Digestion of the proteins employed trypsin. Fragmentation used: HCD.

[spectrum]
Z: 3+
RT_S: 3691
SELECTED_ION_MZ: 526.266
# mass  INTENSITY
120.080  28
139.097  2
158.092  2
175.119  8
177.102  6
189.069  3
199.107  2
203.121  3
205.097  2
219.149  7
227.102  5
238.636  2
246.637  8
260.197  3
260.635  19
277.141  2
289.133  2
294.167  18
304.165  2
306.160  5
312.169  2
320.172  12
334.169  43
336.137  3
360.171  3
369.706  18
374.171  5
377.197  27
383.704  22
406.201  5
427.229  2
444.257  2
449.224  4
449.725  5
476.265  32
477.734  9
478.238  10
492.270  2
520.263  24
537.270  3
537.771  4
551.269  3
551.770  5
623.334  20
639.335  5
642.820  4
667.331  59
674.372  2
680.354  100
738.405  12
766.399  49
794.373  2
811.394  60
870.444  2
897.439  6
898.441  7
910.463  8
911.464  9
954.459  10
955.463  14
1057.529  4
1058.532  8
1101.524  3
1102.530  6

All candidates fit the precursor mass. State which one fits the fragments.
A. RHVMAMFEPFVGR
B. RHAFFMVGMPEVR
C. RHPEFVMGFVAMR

(C)

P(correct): 0.99
Assignments:
120.080 → imm. F
158.092 → y1-17
175.119 → y1
177.102 → int GF-28
189.069 → int MG
199.107 → int PE-28
205.097 → int GF
227.102 → int PE
238.636 → y4^2
260.635 → b4^2
277.141 → b2-17
289.133 → y2-17
294.167 → b2
304.165 → int GFV
306.160 → y2
312.169 → y5^2
334.169 → b5^2
336.137 → int MGF
360.171 → y3-17
374.171 → int PEF
377.197 → y3
383.704 → b6^2
406.201 → y7^2
449.224 → b7^2
449.725 → b7^2 isotope
476.265 → y4
477.734 → b8^2
478.238 → b8^2 isotope
492.270 → a4
520.263 → b4
551.269 → b9^2
623.334 → y5
639.335 → a5
667.331 → b5
680.354 → y6
738.405 → a6
766.399 → b6
794.373 → y7-17
811.394 → y7
897.439 → b7
910.463 → y8
911.464 → y8 isotope
954.459 → b8
1057.529 → y9
1101.524 → b9